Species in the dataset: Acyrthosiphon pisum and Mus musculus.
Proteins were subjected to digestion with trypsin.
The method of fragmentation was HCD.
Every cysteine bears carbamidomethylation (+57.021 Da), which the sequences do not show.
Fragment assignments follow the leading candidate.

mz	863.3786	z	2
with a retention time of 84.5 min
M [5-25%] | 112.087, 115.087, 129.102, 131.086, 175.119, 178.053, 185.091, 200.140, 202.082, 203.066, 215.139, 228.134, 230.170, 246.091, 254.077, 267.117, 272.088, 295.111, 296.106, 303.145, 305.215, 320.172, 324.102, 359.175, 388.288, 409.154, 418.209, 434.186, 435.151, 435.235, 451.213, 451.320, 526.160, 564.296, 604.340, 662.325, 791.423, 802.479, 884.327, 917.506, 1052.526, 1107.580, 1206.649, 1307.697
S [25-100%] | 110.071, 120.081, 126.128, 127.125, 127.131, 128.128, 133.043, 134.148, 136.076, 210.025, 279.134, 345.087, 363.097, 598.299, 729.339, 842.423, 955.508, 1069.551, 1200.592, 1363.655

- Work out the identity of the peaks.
  y2: 279.134
y3: 435.235
y4: 598.299
y5: 729.339
y6: 842.423
y7: 955.508
y8: 1069.551
y9: 1200.592
y10: 1363.655
b2: 203.066
b3: 363.097
b4: 526.160
b7: 884.327
y3-NH3: 418.209
y8-NH3: 1052.526
b3-H2O: 345.087
int(NI-CO): 200.140
int(NI): 228.134
int(MN): 246.091
int(YM-CO): 267.117
int(YM): 295.111
int(CY-CO): 296.106
int(YR): 320.172
int(CY): 324.102
int(MNI): 359.175
int(YMN): 409.154
int(MYR): 451.213
int(IMYR): 564.296
imm. R-NH3: 112.087
imm. C(cam): 133.043
imm. Y: 136.076

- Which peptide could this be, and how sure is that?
  * DSCYMNIIMYRPY (99%)

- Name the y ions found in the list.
  y2, y3, y4, y5, y6, y7, y8, y9 and y10.

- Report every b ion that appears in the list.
  b2, b3, b4 and b7.

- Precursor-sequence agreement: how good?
  Referenced to the computed m/z of 863.3753, the error is +3.8 ppm.